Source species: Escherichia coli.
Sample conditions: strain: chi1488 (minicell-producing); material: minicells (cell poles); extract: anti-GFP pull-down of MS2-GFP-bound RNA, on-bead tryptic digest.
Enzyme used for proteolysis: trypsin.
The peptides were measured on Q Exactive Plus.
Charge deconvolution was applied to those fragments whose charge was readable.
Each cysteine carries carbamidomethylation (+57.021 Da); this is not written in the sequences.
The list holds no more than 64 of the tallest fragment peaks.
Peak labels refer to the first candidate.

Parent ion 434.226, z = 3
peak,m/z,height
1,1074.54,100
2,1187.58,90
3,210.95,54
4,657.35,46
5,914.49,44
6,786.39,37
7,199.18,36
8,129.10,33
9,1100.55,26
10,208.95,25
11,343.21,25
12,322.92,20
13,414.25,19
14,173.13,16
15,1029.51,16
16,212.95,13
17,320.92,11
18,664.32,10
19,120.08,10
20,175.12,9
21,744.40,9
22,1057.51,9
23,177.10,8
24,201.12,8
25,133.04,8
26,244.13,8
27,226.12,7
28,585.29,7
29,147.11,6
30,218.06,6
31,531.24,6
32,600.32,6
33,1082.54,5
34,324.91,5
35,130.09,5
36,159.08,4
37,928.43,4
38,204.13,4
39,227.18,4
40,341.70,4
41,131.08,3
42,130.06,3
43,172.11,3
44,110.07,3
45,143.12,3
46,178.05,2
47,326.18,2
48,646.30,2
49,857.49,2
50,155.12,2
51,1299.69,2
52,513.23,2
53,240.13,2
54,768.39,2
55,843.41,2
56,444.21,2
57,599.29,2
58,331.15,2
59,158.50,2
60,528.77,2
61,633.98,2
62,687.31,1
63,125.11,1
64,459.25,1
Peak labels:
175.12	y1+ +R
343.21	y3+ +PA
172.11	y3++
414.25	y4+ +A
600.32	y5+ +W
657.35	y6+ +G
786.39	y7+ +E
914.49	y8+ +K
1029.51	y9+ +D
1100.55	y10+ +A
1187.58	y11+ +S
201.12	b2+ +LS
326.18	y3-NH3+
768.39	y7-H2O+
1082.54	y10-H2O+
585.29	y11-H2O++
173.13	a2+
131.08	internal SA-CO
159.08	internal SA
240.13	internal APA
244.13	internal DK
444.21	internal ADKE
Sequences that fit:
  LSADKEGWAPAR (confidence 0.99)
Chemical formula: C57H89N17O18
Monoisotopic mass: 1299.6571 Da
Intensity explained: 47%
Organism: Escherichia coli
Measured neutral mass: 1299.656 Da